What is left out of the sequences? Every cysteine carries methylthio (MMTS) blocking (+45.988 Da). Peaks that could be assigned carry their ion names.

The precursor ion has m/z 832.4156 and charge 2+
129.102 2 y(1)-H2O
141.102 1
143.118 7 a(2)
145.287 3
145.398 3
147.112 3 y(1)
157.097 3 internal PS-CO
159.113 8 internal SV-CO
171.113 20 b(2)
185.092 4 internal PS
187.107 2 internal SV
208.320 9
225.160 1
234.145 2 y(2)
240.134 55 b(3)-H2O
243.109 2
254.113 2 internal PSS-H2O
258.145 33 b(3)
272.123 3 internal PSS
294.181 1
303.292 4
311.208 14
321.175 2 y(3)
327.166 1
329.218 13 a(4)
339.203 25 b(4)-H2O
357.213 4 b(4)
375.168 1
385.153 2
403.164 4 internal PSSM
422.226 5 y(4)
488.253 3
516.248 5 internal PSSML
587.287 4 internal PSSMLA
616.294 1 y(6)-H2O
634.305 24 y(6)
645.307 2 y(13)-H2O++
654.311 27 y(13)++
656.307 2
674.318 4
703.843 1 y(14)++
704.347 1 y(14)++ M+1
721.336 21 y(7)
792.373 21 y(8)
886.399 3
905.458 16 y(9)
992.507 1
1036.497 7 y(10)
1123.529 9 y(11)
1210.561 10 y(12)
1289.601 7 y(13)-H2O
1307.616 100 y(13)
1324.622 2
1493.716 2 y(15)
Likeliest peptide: VASVPSSMLASPDTSSK [99%]
PTMs: none
Mass error: +1.9 ppm
Explained intensity: 89%
Cleavages seen: 14 of 16
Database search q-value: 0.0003
Precursor neutral mass: 1662.817 Da
Residues the ladder does not order: V1-A2, P12-D13

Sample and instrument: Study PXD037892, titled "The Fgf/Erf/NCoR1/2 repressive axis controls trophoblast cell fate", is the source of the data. This sample is of Mus musculus origin. Experimental condition: strain: TSGFP trophoblast stem cell line; material: trophoblast stem cells; genotype: Tbl1x-3xFlag overexpression; treatment: PD0325901; dose: 3 µM; extract: anti-FLAG co-immunoprecipitation of nuclear extract, on-bead digest; method: Q Exactive HF. Enzymatic digestion was performed using trypsin. Spectra were acquired by HCD fragmentation.